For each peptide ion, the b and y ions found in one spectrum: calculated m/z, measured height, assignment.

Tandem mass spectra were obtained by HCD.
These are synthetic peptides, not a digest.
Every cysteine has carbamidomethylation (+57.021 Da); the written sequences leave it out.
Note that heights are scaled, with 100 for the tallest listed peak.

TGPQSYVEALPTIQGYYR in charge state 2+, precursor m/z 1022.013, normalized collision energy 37
* 159.076   2 [b(2)]
* 175.119   20 [y(1)]
* 256.129   7 [b(3)]
* 338.182   5 [y(2)]
* 384.188   11 [b(4)]
* 471.220   5 [b(5)]
* 501.246   3 [y(3)]
* 558.267   16 [y(4)]
* 634.283   3 [b(6)]
* 686.326   13 [y(5)]
* 733.352   2 [b(7)]
* 799.410   5 [y(6)]
* 862.394   1 [b(8)]
* 900.457   4 [y(7)]
* 933.431   1 [b(9)]
* 997.510   100 [y(8)]
* 1110.594   25 [y(9)]
* 1181.631   37 [y(10)]
* 1310.674   44 [y(11)]
* 1409.742   31 [y(12)]
* 1572.806   13 [y(13)]
* 1659.838   14 [y(14)]
* 1787.896   2 [y(15)]

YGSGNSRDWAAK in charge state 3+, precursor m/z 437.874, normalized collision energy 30
* 147.113   28 [y(1)]
* 159.094   2 [imm. W]
* 218.150   21 [y(2)]
* 221.092   10 [b(2)]
* 289.187   6 [y(3)]
* 474.238   1 [y(8)++]
* 475.266   12 [y(4)]
* 502.749   9 [y(9)++]
* 546.265   29 [y(10)++]
* 574.776   100 [y(11)++]
* 590.293   3 [y(5)]
* 833.426   1 [y(7)]
* 947.469   1 [y(8)]
* 1004.491   3 [y(9)]

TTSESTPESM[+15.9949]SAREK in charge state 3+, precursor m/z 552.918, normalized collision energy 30
* 147.113   2 [y(1)]
* 203.103   25 [b(2)]
* 276.155   1 [y(2)]
* 290.135   1 [b(3)]
* 369.184   2 [y(6)++]
* 412.700   4 [y(7)++]
* 432.257   1 [y(3)]
* 503.294   1 [y(4)]
* 525.748   42 [y(9)++]
* 576.272   13 [y(10)++]
* 590.326   6 [y(5)]
* 619.788   29 [y(11)++]
* 684.309   20 [y(12)++]
* 727.825   100 [y(13)++]
* 737.361   3 [y(6)]
* 778.349   10 [y(14)++]
* 824.393   6 [y(7)]
* 953.436   2 [y(8)]
* 1050.488   20 [y(9)]
* 1151.536   1 [y(10)]
* 1238.568   2 [y(11)]

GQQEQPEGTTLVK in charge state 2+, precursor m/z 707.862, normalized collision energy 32
* 147.113   12 [y(1)]
* 186.087   26 [b(2)]
* 314.146   13 [b(3)]
* 422.742   9 [y(8)++]
* 443.188   12 [b(4)]
* 460.313   8 [y(4)]
* 618.382   10 [y(6)]
* 844.477   100 [y(8)]
* 972.536   10 [y(9)]
* 1101.579   16 [y(10)]

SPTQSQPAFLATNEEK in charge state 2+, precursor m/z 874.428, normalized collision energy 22
* 147.113   4 [y(1)]
* 185.092   5 [b(2)]
* 276.155   7 [y(2)]
* 286.140   4 [b(3)]
* 405.198   3 [y(3)]
* 414.198   24 [b(4)]
* 501.230   17 [b(5)]
* 519.241   8 [y(4)]
* 560.288   1 [y(10)++]
* 620.289   15 [y(5)]
* 624.317   1 [y(11)++]
* 629.289   70 [b(6)]
* 667.833   1 [y(12)++]
* 691.326   21 [y(6)]
* 726.342   1 [b(7)]
* 731.862   8 [y(13)++]
* 782.386   19 [y(14)++]
* 797.379   7 [b(8)]
* 804.410   17 [y(7)]
* 830.912   9 [y(15)++]
* 944.447   10 [b(9)]
* 951.478   10 [y(8)]
* 1022.515   4 [y(9)]
* 1057.531   9 [b(10)]
* 1119.568   100 [y(10)]
* 1128.568   5 [b(11)]
* 1229.616   3 [b(12)]
* 1247.627   12 [y(11)]
* 1334.659   21 [y(12)]
* 1343.659   1 [b(13)]
* 1462.717   4 [y(13)]
* 1472.702   2 [b(14)]
* 1563.765   4 [y(14)]

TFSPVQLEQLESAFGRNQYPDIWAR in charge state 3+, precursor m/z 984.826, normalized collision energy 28
* 175.119   5 [y(1)]
* 246.156   1 [y(2)]
* 249.123   67 [b(2)]
* 336.155   30 [b(3)]
* 379.203   1 [y(6)++]
* 432.235   3 [y(3)]
* 433.208   4 [b(4)]
* 532.277   7 [b(5)]
* 545.319   31 [y(4)]
* 659.836   2 [y(10)++]
* 660.335   8 [b(6)]
* 660.346   8 [y(5)]
* 688.347   12 [y(11)++]
* 757.399   15 [y(6)]
* 761.881   12 [y(12)++]
* 773.419   4 [b(7)]
* 797.400   9 [y(13)++]
* 840.916   26 [y(14)++]
* 902.462   100 [b(8)]
* 905.437   36 [y(15)++]
* 920.462   5 [y(7)]
* 961.979   26 [y(16)++]
* 1017.008   3 [b(18)++]
* 1026.008   39 [y(17)++]
* 1030.520   1 [b(9)]
* 1090.530   73 [y(18)++]
* 1147.066   73 [b(20)++]
* 1147.072   73 [y(19)++]
* 1162.564   2 [y(9)]
* 1211.101   69 [y(20)++]
* 1260.635   20 [y(21)++]
* 1261.122   24 [b(22)++]
* 1309.161   71 [y(22)++]
* 1352.677   48 [y(23)++]
* 1354.161   8 [b(23)++]

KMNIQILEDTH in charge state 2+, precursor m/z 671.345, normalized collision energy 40
* 156.077   100 [y(1)]
* 257.124   35 [y(2)]
* 260.143   5 [b(2)]
* 308.168   1 [b(5)++]
* 372.151   13 [y(3)]
* 374.186   6 [b(3)]
* 487.270   4 [b(4)]
* 501.194   8 [y(4)]
* 614.278   11 [y(5)]
* 615.328   3 [b(5)]
* 727.362   5 [y(6)]
* 728.412   3 [b(6)]
* 841.496   1 [b(7)]
* 855.421   2 [y(7)]
* 968.505   1 [y(8)]
* 970.539   1 [b(8)]
* 1082.548   1 [y(9)]
* 1085.566   1 [b(9)]
* 1213.588   1 [y(10)]

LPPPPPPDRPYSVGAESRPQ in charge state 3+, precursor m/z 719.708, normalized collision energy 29
* 147.076   26 [y(1)]
* 211.144   17 [b(2)]
* 244.129   20 [y(2)]
* 308.197   5 [b(3)]
* 487.262   6 [y(4)]
* 673.844   6 [y(12)++]
* 707.380   4 [b(13)++]
* 779.884   6 [y(14)++]
* 828.410   19 [y(15)++]
* 876.937   37 [y(16)++]
* 925.463   45 [y(17)++]
* 957.497   4 [b(18)++]
* 973.990   100 [y(18)++]